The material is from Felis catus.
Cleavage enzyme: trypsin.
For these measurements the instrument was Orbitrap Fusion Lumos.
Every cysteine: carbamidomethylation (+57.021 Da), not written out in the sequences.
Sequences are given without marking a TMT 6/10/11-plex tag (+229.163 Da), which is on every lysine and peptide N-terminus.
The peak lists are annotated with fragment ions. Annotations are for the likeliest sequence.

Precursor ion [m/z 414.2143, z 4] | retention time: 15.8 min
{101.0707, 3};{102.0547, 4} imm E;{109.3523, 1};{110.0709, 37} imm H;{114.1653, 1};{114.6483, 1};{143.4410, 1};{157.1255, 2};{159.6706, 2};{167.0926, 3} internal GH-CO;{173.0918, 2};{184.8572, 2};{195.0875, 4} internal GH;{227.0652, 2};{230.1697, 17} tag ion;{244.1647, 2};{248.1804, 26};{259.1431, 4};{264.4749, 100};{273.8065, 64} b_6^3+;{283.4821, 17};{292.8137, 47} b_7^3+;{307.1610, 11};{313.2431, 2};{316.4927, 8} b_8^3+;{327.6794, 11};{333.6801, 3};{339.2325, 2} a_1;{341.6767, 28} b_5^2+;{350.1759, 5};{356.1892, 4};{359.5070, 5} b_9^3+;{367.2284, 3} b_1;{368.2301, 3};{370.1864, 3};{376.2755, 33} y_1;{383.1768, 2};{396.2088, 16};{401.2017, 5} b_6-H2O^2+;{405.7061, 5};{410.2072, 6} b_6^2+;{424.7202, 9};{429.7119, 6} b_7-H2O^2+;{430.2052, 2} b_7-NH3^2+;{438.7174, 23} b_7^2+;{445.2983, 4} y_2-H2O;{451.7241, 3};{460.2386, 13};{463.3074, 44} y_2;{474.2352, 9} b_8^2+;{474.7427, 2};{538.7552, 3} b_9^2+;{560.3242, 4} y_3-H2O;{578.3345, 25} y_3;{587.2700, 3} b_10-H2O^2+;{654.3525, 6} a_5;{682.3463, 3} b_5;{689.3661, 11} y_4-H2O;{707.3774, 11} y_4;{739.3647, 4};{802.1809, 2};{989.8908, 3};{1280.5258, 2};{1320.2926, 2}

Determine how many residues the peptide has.
12 residues in total.

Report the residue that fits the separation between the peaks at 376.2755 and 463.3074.
Here the gap is 87.0319, a match for serine (S) with its residue mass of 87.0320.

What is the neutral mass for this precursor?
Take the m/z, subtract 1.00728, multiply what remains by 4, and you get 1652.828 Da.

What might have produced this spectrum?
{"HGNSGHGAEDSK": "99%"}

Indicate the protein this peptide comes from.
Serum amyloid A protein (SAA1, P19707), residues 91 to 102; the same sequence is also encoded elsewhere (other genes: 1).